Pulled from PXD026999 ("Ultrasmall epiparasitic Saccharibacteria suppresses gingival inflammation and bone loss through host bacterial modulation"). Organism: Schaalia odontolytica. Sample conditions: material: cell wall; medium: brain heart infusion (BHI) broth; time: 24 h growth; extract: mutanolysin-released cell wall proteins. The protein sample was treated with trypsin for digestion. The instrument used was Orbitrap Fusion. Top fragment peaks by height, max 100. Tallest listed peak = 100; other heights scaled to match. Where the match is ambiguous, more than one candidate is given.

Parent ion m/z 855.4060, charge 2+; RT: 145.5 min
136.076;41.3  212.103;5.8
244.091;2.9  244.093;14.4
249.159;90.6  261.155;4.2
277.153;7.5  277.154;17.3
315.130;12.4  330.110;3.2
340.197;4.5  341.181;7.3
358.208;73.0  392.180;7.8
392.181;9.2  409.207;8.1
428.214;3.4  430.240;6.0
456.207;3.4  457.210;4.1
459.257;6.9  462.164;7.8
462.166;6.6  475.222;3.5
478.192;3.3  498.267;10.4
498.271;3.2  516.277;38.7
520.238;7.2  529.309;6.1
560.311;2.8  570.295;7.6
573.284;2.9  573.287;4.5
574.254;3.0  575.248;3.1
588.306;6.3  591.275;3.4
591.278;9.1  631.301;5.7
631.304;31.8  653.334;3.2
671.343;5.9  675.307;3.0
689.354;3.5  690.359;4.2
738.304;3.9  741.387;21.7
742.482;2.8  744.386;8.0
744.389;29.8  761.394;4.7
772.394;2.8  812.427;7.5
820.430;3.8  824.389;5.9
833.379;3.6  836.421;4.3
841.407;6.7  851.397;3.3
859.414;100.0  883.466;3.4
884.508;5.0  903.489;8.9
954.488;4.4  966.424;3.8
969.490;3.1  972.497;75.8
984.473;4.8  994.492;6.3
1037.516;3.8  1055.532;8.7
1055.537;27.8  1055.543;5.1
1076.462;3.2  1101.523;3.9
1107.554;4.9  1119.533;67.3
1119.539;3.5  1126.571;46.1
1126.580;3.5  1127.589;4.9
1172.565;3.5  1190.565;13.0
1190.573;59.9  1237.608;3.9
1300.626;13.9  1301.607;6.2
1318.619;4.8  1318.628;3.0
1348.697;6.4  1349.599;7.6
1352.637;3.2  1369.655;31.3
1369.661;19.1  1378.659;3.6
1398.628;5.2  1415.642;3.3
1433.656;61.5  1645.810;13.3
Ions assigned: y2 +NK = 261.155, y3 +P = 358.208, y4 +T = 459.257, y5 +G = 516.277, y6 +D = 631.304, y7 +L = 744.389, y8 +D = 859.414, y9 +L = 972.497, y10 +M(+15.99) = 1119.533, y11 +A = 1190.573, y12 +Q = 1318.628, y13 +D = 1433.656, b2 +YI = 277.154, b3 +D = 392.181, b4 +Q = 520.238, b5 +A = 591.278, b6 +M(+15.99) = 738.304, b7 +L = 851.397, b8 +D = 966.424, y3-18 = 340.197, y3-17 = 341.181, y5-18 = 498.267, y8-18 = 841.407, y9-18 = 954.488, y10-64 = 1055.537, y10-18 = 1101.523, y11-64 = 1126.571, y11-18 = 1172.565, y12-18 = 1300.626, y12-17 = 1301.607, y13-64 = 1369.655, y13-18 = 1415.642, b5-17 = 574.254, b7-18 = 833.379, a2 = 249.159, PN internal = 212.103, DQ internal = 244.093, DQA internal = 315.130, IDQA internal = 428.214, DQAM(+15.99) internal = 462.164, Imm-Y = 136.076
Possible identities:
1. YIDQAM(+15.99)LDLDGTPNK - 0.50
2. YIDQAM(+15.99)IDLDGTPNK - 0.50
Measured neutral mass: 1708.797 Da